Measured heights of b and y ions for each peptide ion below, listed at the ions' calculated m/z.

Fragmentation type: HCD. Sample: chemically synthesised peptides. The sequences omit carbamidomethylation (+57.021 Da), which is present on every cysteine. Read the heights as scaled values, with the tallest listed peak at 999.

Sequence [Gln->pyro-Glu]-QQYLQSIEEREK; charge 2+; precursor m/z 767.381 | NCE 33
147.113	70	y1
240.098	370	b2
276.155	20	y2
403.161	999	b3
432.257	120	y3
445.733	20	y7++
509.762	40	y8++
516.245	220	b4
561.299	200	y4
566.304	70	y9++
644.304	30	b5
647.836	70	y10++
690.342	320	y5
731.336	60	b6
803.426	200	y6
890.458	849	y7
1018.516	480	y8
1131.600	140	y9
1294.664	30	y10
1387.649	20	b11

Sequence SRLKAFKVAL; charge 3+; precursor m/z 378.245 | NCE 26
132.102	579	y1
203.139	190	y2
243.163	70	b4++
244.140	310	b2
278.682	410	b5++
289.189	30	y5++
302.207	30	y3
324.708	60	y6++
352.216	50	b6++
357.224	300	b3
388.755	20	y7++
416.264	460	b7++
430.302	210	y4
465.798	509	b8++
485.319	509	b4
501.316	999	b9++
556.357	80	b5
577.371	290	y5
648.408	140	y6
703.425	90	b6
831.520	70	b7

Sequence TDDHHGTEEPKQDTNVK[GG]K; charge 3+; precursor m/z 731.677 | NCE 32
147.113	220	y1
389.251	519	y2
469.168	250	b4
488.319	120	y3
511.694	170	b9++
537.799	90	y8++
560.221	200	b10++
586.325	989	y9++
606.227	290	b5
703.410	260	y5
745.811	220	b13++
765.892	100	y12++
794.402	300	y13++
818.437	380	y6
853.356	120	b15++
862.932	539	y14++
893.338	160	b8
902.890	220	b16++
946.495	579	y7
1022.381	999	b9
1171.643	170	y9

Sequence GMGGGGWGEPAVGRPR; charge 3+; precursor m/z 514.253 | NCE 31
175.119	20	y1
189.069	60	b2
246.091	20	b3
272.172	30	y2
376.730	180	y7++
441.251	10	y8++
469.762	260	y9++
485.294	10	y4
562.802	100	y10++
591.312	100	y11++
619.823	130	y12++
648.334	170	y13++
676.845	999	y14++
752.453	60	y7
938.517	10	y9

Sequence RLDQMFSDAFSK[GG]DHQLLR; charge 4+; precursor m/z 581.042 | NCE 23
257.143	10	b4++
322.663	30	b5++
385.219	20	b3
396.197	90	b6++
419.895	30	y9+++
439.713	80	b7++
443.574	40	y10+++
481.916	40	y11+++
497.227	40	b8++
510.927	120	y12+++
512.288	30	y7++
513.278	300	b4
529.346	10	y4
532.745	40	b9++
555.804	170	y8++
559.950	120	y13+++
629.339	320	y9++
644.318	579	b5
646.316	30	y15+++
664.857	250	y10++
722.371	380	y11++
765.887	999	y12++
791.387	140	b6
839.421	270	y13++
878.419	30	b7
904.941	20	y14++
993.446	50	b8
1064.483	30	b9

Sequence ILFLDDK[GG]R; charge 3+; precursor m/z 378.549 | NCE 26
175.119	50	y1
227.175	240	b2
324.159	10	y4++
374.244	40	b3
380.701	100	y5++
417.257	320	y2
454.235	120	y6++
510.777	40	y7++
532.284	170	y3
647.311	999	y4
760.395	629	y5
907.463	110	y6